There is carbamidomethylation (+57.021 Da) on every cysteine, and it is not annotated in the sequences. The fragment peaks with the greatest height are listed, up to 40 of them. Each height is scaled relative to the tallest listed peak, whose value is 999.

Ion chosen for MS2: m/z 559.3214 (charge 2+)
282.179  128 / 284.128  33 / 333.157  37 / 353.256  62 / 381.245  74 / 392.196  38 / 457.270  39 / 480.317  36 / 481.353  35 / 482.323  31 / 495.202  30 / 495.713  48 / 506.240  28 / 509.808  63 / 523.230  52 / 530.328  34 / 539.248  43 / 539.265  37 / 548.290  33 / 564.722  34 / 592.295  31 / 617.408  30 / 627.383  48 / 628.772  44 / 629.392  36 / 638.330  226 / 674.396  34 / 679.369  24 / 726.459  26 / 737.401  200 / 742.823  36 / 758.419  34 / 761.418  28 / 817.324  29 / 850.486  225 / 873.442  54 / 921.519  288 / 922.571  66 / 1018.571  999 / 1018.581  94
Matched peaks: 392.196: y(3) | 539.265: y(4) | 638.330: y(5) | 737.401: y(6) | 850.486: y(7) | 921.519: y(8) | 1018.571: y(9) | 381.245: b(4) | 480.317: b(5) | 726.459: b(7) | 353.256: a(4) | 282.179: int(PAL) | 627.383: int(PALVVF)
First choice: VPALVVFMNK
ID confidence: 0.99
Alternatives: none
Mods: none; Molecular formula: C53H88N12O12S; Monoisotopic mass: 1116.6365 Da; Share of listed intensity explained: 69%; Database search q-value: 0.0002; Organism: Caulobacter vibrioides; Cleavage: one end was not made by the enzyme; Order not shown by the fragments: M8-K10

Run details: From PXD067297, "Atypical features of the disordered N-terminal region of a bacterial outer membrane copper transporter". The biological source of the sample is Caulobacter vibrioides NA1000. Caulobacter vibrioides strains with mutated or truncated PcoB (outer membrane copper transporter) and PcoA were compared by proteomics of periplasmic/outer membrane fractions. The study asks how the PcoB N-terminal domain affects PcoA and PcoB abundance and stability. Sample conditions: strain: NA1000; medium: PYE. The digestion used trypsin. MS used: timsTOF Pro.